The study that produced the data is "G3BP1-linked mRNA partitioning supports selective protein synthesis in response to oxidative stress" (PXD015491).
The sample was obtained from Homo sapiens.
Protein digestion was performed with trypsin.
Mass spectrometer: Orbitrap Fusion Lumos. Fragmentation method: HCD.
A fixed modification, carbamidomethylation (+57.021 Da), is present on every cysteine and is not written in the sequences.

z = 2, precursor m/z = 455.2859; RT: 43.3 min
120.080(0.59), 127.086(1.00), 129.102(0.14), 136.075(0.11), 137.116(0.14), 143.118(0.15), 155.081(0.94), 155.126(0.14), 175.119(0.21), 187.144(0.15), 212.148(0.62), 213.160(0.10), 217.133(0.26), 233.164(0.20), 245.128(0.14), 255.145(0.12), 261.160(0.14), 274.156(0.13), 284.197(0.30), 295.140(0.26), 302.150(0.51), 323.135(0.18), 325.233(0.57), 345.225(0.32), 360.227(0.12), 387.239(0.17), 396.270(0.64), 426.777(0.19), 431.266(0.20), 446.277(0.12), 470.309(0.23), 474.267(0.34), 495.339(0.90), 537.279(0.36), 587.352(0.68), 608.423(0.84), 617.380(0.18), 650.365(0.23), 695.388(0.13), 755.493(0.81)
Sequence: GPFLVALGK(+8.01) (confidence 0.99)
Modified residues: a heavy SILAC label on K9; Chemical formula: C38[13C]6H72N8[15N]2O10; Calculated monoisotopic mass: 908.5575 Da; Error: -0.3 ppm; Backbone bonds with an ion: 8 of 8; Species: Homo sapiens; Order taken from the database: none
Matched peaks: 120.08: Imm-F, 127.09: a2, 137.12: y1-H2O, 155.08: b2, 155.13: y1, 212.15: y2, 213.16: int(LV), 217.13: int(PF-CO), 233.16: int(FL-CO), 245.13: int(PF), 261.16: int(FL), 274.16: a3, 284.20: int(LVA), 302.15: b3, 325.23: y3, 360.23: int(FLV), 396.27: y4, 426.78: y8++, 431.27: int(FLVA), 446.28: p-H2O++, 495.34: y5, 608.42: y6, 755.49: y7